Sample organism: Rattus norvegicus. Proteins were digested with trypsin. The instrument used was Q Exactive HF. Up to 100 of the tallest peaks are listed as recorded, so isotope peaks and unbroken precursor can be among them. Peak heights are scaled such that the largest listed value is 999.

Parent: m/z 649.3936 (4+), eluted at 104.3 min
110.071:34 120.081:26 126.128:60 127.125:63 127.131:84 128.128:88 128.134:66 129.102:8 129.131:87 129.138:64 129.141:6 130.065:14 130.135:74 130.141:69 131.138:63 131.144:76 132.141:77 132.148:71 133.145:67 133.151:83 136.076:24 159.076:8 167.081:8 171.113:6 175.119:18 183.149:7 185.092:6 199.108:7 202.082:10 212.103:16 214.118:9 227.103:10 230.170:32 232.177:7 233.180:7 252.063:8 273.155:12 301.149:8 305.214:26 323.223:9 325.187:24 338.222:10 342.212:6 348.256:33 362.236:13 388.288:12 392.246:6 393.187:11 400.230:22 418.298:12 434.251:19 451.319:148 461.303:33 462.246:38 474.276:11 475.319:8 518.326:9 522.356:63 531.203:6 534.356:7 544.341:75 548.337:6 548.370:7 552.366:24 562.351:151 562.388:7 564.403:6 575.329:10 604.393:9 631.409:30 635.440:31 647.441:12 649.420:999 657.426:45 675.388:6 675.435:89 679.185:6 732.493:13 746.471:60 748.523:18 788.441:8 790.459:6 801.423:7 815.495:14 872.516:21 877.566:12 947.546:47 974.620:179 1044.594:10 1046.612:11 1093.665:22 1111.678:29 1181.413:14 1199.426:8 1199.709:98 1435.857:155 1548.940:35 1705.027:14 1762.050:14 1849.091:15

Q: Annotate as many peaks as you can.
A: y1 (451.319) | y2 (522.356) | y3 (635.440) | y4 (748.523) | y5 (877.566) | y6 (974.620) | y7 (1111.678) | y10 (1435.857) | y11 (1548.940) | y13 (1705.027) | y14 (1762.050) | y15 (1849.091) | b1 (362.236) | b2 (461.303) | b3 (562.351) | b4 (675.435) | b5 (746.471) | b8 (947.546) | b9 (1046.612) | y7-H2O (1093.665) | b3-H2O (544.341) | b4-H2O (657.426) | b6-H2O (815.495) | b7-H2O (872.516) | a3 (534.356) | a4 (647.441) | AS internal (159.076) | PE-CO internal (199.108) | SGG internal (202.082) | PN internal (212.103) | GGV internal (214.118) | PE internal (227.103) | SGGV internal (301.149) | LPN internal (325.187) | PNIH internal (462.246) | H immonium (110.071) | tag ion (305.214) | reporter (126.128) | reporter (127.125) | reporter (127.131) | reporter (128.128) | reporter (128.134) | reporter (129.131) | reporter (129.138) | reporter (129.141) | reporter (130.135) | reporter (130.141) | reporter (131.138) | reporter (131.144) | reporter (132.141) | reporter (132.148) | reporter (133.145) | reporter (133.151)

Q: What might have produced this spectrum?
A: [TMTpro]-GVTIASGGVLPNIHPELLAK[TMTpro] [secure]

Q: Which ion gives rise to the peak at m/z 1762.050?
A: mz=1762.050; ion=y14; description=the last 14 residues (GGVLPNIHPELLAK), charge 1+

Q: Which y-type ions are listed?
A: y1, y2, y3, y4, y5, y6, y7, y10, y11, y13, y14 and y15.